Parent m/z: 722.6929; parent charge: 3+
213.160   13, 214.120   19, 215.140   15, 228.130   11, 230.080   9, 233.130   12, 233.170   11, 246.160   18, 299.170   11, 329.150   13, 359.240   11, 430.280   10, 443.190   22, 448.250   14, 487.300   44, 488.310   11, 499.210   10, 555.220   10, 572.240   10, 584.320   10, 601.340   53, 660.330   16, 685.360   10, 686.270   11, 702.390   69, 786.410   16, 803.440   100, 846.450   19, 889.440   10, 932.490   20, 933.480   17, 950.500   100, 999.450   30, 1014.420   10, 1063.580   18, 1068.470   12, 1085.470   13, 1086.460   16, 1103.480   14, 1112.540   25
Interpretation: VNDNPYGNGTAIFTTNGAIAR, 99%
Modified residues: none; Elemental formula: C93H144N28O32; Calculated monoisotopic mass: 2165.0501 Da; Precursor mass error: +3.1 ppm; Explained intensity: 72%; Protein match: Methylmalonate-semialdehyde/malonate-semialdehyde dehydrogenase [acylating], mitochondrial (Aldh6a1, Q02253); Protein positions: 438-458; Taxon: Rattus norvegicus; Observed mass: 2165.057 Da; Order not fixed by the main ion series: V1-N2, P5-A11, A20-R21
Marked peaks:
950.500  y9
803.440  y8
702.390  y7
601.340  y6
487.300  y5
443.190  b4
932.490  y9-H2O
214.120  b2
246.160  y2
1063.580  y10
933.480  y9-NH3
786.410  y8-NH3
1086.460  b11-NH3
1103.480  b11
329.150  b3
1085.470  b11-H2O
359.240  y3
686.270  b6-NH3
1014.420  b10-H2O
584.320  y6-NH3
685.360  y7-NH3
430.280  y4
230.080  internal ND

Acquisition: Sample origin: Rattus norvegicus. The enzyme used for digestion was trypsin. MS instrument: Q Exactive HF-X.